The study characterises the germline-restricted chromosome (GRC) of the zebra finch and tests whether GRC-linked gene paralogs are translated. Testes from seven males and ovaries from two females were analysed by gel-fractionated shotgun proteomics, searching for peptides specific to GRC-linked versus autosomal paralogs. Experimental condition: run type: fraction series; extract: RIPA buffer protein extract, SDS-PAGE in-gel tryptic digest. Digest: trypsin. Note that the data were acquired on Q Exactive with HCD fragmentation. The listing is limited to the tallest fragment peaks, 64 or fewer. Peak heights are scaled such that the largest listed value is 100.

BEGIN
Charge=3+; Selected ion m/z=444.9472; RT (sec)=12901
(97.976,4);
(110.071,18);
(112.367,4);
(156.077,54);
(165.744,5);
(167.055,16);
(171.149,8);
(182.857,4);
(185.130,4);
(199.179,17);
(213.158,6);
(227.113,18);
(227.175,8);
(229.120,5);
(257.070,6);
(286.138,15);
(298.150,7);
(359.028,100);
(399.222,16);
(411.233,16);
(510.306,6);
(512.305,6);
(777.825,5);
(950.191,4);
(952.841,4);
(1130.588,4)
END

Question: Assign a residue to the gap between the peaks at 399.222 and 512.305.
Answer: That is a gap of 113.083, so it matches leucine or isoleucine (L/I) (residue mass 113.084).

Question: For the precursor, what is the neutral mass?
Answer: With 1.00728 as the proton mass, (m/z − 1.00728) × 3 = 1331.820 Da.

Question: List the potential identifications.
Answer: LLGDILVVVLAAH 0.99

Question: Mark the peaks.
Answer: imm. H 110.07, y(1) 156.08, int. LA 185.13, a(2) 199.18, int. LV 213.16, y(2) 227.11, b(2) 227.18, int. LGD 286.14, y(3) 298.15, b(4) 399.22, y(4) 411.23, y(5) 510.31, b(5) 512.31

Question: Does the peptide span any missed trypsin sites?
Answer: Zero missed sites.